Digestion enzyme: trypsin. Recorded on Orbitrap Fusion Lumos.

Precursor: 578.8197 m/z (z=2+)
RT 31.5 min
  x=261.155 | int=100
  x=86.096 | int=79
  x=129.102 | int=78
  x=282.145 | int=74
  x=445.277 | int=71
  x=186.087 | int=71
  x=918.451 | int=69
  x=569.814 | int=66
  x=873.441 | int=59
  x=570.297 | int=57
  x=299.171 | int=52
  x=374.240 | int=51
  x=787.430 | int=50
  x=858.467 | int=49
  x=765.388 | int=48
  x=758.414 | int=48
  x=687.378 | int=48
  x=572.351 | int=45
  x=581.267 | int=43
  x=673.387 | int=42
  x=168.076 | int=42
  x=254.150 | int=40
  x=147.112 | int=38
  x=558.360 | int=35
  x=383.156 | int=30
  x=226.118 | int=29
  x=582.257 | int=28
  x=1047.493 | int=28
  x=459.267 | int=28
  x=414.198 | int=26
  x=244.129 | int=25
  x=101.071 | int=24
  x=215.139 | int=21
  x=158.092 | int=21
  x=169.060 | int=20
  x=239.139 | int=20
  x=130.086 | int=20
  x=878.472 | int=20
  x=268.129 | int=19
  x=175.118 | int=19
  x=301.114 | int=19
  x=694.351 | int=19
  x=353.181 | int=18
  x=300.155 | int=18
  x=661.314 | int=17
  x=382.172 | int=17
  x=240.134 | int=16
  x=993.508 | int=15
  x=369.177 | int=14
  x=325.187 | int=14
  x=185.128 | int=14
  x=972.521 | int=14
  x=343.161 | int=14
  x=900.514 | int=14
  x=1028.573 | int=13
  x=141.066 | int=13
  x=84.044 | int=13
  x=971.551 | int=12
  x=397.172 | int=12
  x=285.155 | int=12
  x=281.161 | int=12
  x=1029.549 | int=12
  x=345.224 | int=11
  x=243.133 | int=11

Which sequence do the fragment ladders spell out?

The precursor sits at m/z 578.8197 with charge 2+, so the neutral mass is 1155.625 Da.

We read the y series from the C-terminus, starting from water plus a proton (19.018):
y1 147.112: +128.094 = K
y2 261.155: +114.043 = N
y3 374.240: +113.085 = L/I
y4 445.277: +71.037 = A
y5 558.360: +113.083 = L/I
y6 673.387: +115.027 = D
y7 787.430: +114.043 = N
y8 858.467: +71.037 = A
y9 971.551: +113.084 = L/I
y10 1028.573: +57.022 = G
Last y ion to MH+: 128.06 = Q

b ladder as read from the N-terminus, with a proton (1.007) as the base:
b2 186.087: +185.080 = a gap that may be A + N, or G + Q (this step gives no order)
b3 299.171: +113.084 = L/I

The peptide assignment is QGLANDIALNK, for which the calculated mass is 1155.625 Da. The steps do not tell L from I, so the letters chosen there are not shown by the ladders.

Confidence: 0.99
Ion assignments: 84.044 -> Q-NH3 immonium; 86.096 -> L/I immonium; 101.071 -> a1; 129.102 -> y1-H2O; 130.086 -> y1-NH3; 147.112 -> y1; 158.092 -> a2; 168.076 -> b2-H2O; 169.060 -> b2-NH3; 185.128 -> internal-LA; 186.087 -> b2; 244.129 -> y2-NH3; 261.155 -> y2; 281.161 -> b3-H2O; 282.145 -> b3-NH3; 299.171 -> b3; 300.155 -> internal-DIA; 301.114 -> internal-AND; 343.161 -> internal-NDI; 353.181 -> b4-NH3; 374.240 -> y3; 414.198 -> internal-LAND; 445.277 -> y4; 558.360 -> y5; 569.814 -> p-H2O 2+; 581.267 -> b6-H2O; 582.257 -> b6-NH3; 673.387 -> y6; 694.351 -> b7-H2O; 765.388 -> b8-H2O; 787.430 -> y7; 858.467 -> y8; 878.472 -> b9-H2O; 971.551 -> y9; 993.508 -> b10-NH3; 1028.573 -> y10
Probable co-eluting peptide: QGVDADINGLR (2+), giving 175.118 -> y1; 285.155 -> b3; 345.224 -> y3; 459.267 -> y4; 572.351 -> y5; 687.378 -> y6; 758.414 -> y7; 873.441 -> y8